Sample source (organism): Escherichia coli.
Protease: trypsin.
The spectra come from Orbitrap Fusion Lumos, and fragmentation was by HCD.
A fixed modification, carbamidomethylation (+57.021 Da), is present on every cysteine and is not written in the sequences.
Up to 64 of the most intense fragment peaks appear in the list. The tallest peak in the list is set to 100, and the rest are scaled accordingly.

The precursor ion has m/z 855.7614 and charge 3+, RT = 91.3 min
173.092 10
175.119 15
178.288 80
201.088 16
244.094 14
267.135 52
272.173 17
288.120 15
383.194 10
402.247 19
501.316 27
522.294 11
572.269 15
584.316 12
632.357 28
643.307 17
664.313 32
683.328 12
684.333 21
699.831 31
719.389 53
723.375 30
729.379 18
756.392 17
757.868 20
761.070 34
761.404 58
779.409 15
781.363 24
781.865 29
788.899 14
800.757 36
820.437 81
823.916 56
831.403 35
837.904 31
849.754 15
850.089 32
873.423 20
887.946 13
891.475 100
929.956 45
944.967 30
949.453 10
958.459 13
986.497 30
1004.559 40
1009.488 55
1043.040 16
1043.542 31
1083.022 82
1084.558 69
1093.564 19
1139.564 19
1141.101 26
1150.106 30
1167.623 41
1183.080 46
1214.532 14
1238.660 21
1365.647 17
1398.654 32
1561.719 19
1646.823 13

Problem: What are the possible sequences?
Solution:
- NESQLALDGGDNLAYIATSMVNLR | 99%

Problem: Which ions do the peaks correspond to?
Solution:
* 891.48 = y8
* 820.44 = y7
* 719.39 = y6
* 1167.62 = y10
* 1004.56 = y9
* 1398.65 = b14
* 850.09 = prec-NH3^3+
* 632.36 = y5
* 501.32 = y4
* 1238.66 = y11
* 402.25 = y3
* 1561.72 = b15
* 643.31 = b6
* 756.39 = b7
* 572.27 = b5
* 849.75 = prec-H2O^3+
* 175.12 = y1
* 1214.53 = b12
* 244.09 = b2
* 584.32 = y10^2+